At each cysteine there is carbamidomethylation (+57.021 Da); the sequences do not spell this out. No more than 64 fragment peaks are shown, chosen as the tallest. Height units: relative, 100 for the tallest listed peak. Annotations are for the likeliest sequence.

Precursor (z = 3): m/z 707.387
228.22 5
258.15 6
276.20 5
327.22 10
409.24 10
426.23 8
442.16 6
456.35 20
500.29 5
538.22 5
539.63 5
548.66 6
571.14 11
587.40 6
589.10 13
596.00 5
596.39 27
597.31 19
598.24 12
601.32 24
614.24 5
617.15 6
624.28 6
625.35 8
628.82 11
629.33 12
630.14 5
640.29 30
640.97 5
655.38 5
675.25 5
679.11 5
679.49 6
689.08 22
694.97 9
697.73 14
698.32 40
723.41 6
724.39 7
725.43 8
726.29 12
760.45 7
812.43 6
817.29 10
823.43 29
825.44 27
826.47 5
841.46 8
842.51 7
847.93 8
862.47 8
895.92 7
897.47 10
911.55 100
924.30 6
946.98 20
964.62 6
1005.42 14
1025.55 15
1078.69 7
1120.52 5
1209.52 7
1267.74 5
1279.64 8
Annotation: 276.20 is y2 +EK; 601.32 is y5 +PID; 911.55 is y8 +PNV; 456.35 is y8++; 1279.64 is y12; 640.29 is y12++; 812.43 is y16++; 847.93 is y17++ +A; 897.47 is y18++ +V; 946.98 is y19++ +V; 228.22 is b2 +NI; 327.22 is b3 +V; 426.23 is b4 +V; 655.38 is b7 +ATG; 841.46 is b9 +SV; 1209.52 is b13; 760.45 is b16++ +PNV; 258.15 is y2-H2O; 409.24 is b4-NH3; 725.43 is b8-NH3; 823.43 is b9-H2O; 1078.69 is b12-H2O; 596.39 is b13-H2O++
Matches:
1) NIVVATGSVPASLPNVPIDEK	99%
Mods: none; Explained intensity: 48%; Protein match: Dihydrolipoyl dehydrogenase (AB1Y20_007235, A0AB34ITY1); Protein positions: 178-198; Taxon: Prymnesium parvum; Precursor neutral mass: 2119.139 Da; Residues the ladder does not order: N1-I2, T6-G7, S8-V9, P10-L13, P14-V16, P17-D19, E20-K21

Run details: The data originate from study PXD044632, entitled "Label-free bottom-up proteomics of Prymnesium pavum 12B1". Biological source: Prymnesium parvum. Recorded for this sample: strain: 12B1; material: lyophilized cell pellet; extract: tryptic peptides (urea/SDS lysate). Proteolytic enzyme: trypsin. For these measurements the instrument was Orbitrap Fusion and fragmentation was done by CID. MS2 resolution: low (0.5 m/z tolerance).